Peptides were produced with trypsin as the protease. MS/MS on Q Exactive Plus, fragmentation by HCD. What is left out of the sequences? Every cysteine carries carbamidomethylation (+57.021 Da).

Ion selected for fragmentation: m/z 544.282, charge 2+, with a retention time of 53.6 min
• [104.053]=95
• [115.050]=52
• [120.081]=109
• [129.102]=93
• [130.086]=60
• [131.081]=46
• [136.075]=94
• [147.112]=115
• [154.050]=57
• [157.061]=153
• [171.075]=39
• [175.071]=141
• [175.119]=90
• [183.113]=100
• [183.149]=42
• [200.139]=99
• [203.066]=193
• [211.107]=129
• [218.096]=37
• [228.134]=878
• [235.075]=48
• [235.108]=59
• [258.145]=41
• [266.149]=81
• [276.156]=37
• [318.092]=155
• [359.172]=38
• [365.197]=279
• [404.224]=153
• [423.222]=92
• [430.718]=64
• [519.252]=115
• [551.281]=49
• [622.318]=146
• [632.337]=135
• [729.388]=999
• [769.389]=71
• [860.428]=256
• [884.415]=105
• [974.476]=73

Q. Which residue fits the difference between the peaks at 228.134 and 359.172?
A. The gap is 131.038, which matches methionine (M), residue mass 131.040.

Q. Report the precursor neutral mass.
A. Computed: 1086.549 Da. Method: (m/z − 1.00728) × 2.

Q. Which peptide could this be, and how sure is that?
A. LNMPLDTQR (prob. 99%)

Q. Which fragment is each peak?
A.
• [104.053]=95 [imm. M]
• [115.050]=52 [none]
• [120.081]=109 [none]
• [129.102]=93 [none]
• [130.086]=60 [none]
• [131.081]=46 [none]
• [136.075]=94 [none]
• [147.112]=115 [none]
• [154.050]=57 [none]
• [157.061]=153 [none]
• [171.075]=39 [none]
• [175.071]=141 [none]
• [175.119]=90 [y1]
• [183.113]=100 [none]
• [183.149]=42 [none]
• [200.139]=99 [a2]
• [203.066]=193 [none]
• [211.107]=129 [b2-NH3]
• [218.096]=37 [none]
• [228.134]=878 [b2]
• [235.075]=48 [none]
• [235.108]=59 [none]
• [258.145]=41 [none]
• [266.149]=81 [none]
• [276.156]=37 [none]
• [318.092]=155 [none]
• [359.172]=38 [b3]
• [365.197]=279 [y6^2+]
• [404.224]=153 [y3]
• [423.222]=92 [none]
• [430.718]=64 [y7^2+]
• [519.252]=115 [y4]
• [551.281]=49 [none]
• [622.318]=146 [none]
• [632.337]=135 [y5]
• [729.388]=999 [y6]
• [769.389]=71 [none]
• [860.428]=256 [y7]
• [884.415]=105 [none]
• [974.476]=73 [y8]
Likely co-fragmented peptide: SDDFAQFEK (2+, m/z 543.74): 147.112 = y1, 203.066 = b2, 276.156 = y2, 318.092 = b3, 423.222 = y3, 551.281 = y4, 622.318 = y5, 769.389 = y6, 884.415 = y7